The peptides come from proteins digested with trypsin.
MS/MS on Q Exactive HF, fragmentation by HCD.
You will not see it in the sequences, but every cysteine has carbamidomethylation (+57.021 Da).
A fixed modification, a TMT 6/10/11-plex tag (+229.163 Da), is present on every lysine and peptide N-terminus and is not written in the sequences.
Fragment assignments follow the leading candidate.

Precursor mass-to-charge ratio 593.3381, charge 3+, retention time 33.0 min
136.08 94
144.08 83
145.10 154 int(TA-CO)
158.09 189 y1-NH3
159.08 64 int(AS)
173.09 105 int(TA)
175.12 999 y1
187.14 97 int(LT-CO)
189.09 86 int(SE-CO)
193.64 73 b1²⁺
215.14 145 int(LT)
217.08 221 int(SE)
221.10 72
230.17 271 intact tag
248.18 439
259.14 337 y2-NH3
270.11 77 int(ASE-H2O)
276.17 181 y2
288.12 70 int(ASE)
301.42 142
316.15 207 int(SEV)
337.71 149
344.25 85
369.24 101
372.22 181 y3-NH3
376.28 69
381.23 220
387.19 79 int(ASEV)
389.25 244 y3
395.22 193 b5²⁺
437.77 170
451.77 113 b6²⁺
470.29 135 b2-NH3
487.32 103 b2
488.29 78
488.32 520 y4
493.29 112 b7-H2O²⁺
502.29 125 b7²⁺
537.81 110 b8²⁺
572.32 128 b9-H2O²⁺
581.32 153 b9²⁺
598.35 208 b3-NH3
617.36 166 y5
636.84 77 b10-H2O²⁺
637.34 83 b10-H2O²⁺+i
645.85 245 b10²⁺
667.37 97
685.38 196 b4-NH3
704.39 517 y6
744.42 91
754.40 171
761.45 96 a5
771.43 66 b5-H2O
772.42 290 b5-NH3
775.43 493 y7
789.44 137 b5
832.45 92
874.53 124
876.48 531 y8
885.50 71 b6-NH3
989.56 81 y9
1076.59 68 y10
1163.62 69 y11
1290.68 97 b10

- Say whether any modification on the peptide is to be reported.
  No modification to report.

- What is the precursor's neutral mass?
  Neutral mass = 3 × (m/z − 1.00728) = 1776.992 Da.

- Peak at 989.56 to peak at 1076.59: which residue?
  The difference is 87.03, which corresponds to serine (S), residue mass 87.03.

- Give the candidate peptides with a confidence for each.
  RTQSSLTASEVLTR
ID confidence: firm, 99%

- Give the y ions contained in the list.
  y1, y2, y3, y4, y5, y6, y7, y8, y9, y10 and y11.

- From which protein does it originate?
  Leucine zipper protein 1 (Luzp1, Q8R4U7), residues 985 to 998; it is shared, with other genes numbering 1.

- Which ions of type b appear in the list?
  b1, b2, b5, b6, b7, b8, b9 and b10.

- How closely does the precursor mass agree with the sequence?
  Theory gives m/z 593.3372; the error is then +1.6 ppm.